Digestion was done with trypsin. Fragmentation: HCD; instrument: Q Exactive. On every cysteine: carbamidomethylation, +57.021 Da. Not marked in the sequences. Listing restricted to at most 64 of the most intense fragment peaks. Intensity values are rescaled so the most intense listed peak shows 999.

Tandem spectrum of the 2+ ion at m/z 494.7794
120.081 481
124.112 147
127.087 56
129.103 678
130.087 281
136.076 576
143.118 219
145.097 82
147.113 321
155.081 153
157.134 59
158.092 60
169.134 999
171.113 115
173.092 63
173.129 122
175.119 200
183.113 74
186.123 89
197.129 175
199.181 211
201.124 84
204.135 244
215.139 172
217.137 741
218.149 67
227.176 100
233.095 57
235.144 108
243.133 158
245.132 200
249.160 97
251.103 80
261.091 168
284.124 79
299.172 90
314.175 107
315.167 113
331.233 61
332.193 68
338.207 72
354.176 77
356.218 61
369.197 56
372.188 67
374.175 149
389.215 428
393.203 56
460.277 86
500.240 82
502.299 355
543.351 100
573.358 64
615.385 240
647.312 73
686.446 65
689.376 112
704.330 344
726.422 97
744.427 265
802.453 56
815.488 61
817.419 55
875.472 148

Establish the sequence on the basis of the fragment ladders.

The precursor ion (m/z 494.7794, charge 2+) has a neutral mass of 987.544 Da.

For the y series, read from the C-terminus and start from water plus a proton (19.018):
y1 147.113: +128.095 = K
y2 204.135: +57.022 = G
y3 332.193: +128.058 = Q
y4 389.215: +57.022 = G
y5 502.299: +113.084 = L/I
y6 615.385: +113.086 = L/I
y7 744.427: +129.042 = E
y8 875.472: +131.045 = M
Remaining mass between the last y ion and MH+: 113.08 = L/I

b series | from N-terminus | start H+ (1.007):
b2 245.132: +244.125 = possibly F + P, or L/I + M (order not shown)
b3 374.175: +129.043 = E

The matching peptide is IMEILGQGK; 987.542 Da is its calculated mass. The mass differences alone cannot distinguish L from I.

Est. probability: 0.99
Peak identities:
129.103	y1-H2O
130.087	y1-NH3
147.113	y1
186.123	y2-H2O
204.135	y2
217.137	a2
245.132	b2
299.172	internal LGQ
315.167	y3-NH3
332.193	y3
338.207	internal EIL-H2O
356.218	internal EIL
372.188	y4-NH3
374.175	b3
389.215	y4
502.299	y5
615.385	y6
726.422	y7-H2O
744.427	y7
875.472	y8